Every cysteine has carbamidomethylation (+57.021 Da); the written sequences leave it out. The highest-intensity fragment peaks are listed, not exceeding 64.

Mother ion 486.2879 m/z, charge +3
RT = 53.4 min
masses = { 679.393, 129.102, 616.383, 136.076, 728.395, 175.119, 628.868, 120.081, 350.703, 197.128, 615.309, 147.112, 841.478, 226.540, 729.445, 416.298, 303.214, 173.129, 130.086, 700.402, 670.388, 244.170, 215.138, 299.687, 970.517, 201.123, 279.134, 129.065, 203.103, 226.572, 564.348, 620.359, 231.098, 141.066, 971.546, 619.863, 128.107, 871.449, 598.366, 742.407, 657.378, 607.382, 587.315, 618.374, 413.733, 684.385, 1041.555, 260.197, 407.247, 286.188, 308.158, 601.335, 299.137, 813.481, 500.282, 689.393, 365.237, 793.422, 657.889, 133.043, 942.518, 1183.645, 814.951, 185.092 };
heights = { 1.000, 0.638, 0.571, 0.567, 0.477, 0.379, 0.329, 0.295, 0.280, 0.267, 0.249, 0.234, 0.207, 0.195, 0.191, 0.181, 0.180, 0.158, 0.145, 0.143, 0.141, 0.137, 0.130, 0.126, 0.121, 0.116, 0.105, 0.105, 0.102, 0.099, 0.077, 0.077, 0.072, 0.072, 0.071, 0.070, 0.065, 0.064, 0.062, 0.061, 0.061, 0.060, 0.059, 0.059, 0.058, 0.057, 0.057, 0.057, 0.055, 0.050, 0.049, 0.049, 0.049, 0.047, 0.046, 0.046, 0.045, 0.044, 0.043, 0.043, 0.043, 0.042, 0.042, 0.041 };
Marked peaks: 679.39 = y11 2+, 616.38 = y5, 728.40 = b6, 175.12 = y1, 628.87 = y10 2+, 615.31 = b5, 841.48 = b7, 416.30 = y3, 303.21 = y2, 173.13 = a2, 700.40 = a6, 670.39 = y11-H2O 2+, 244.17 = y4 2+, 299.69 = y5-H2O 2+, 970.52 = b8, 201.12 = b2, 203.10 = internal TE-CO, 564.35 = y9 2+, 620.36 = y10-NH3 2+, 231.10 = internal TE, 619.86 = y10-H2O 2+, 598.37 = y5-H2O, 587.32 = a5, 1041.56 = b9, 286.19 = y2-NH3, 308.16 = b5 2+, 813.48 = a7, 365.24 = y6 2+
Candidates:
1) VTEREILEAIKR - very strong
Modifications: none
Chemical formula: C63H113N19O20
Monoisotopic mass: 1455.8409 Da
Precursor error: +0.6 ppm
Backbone bonds with an ion: 10 of 11
Source protein: Dehydrogenase (Ferpe_0972, H9UC39)
Protein's organism: Fervidobacterium pennivorans
Residues the ladder does not order: R4-E5

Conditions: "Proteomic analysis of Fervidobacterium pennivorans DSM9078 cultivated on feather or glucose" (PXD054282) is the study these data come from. The sample was taken from Fervidobacterium pennivorans DSM 9078. Sample details: strain: DSM 9078; genome: CP003260. Enzyme used for proteolysis: trypsin. Acquisition was done on Orbitrap Exploris 480.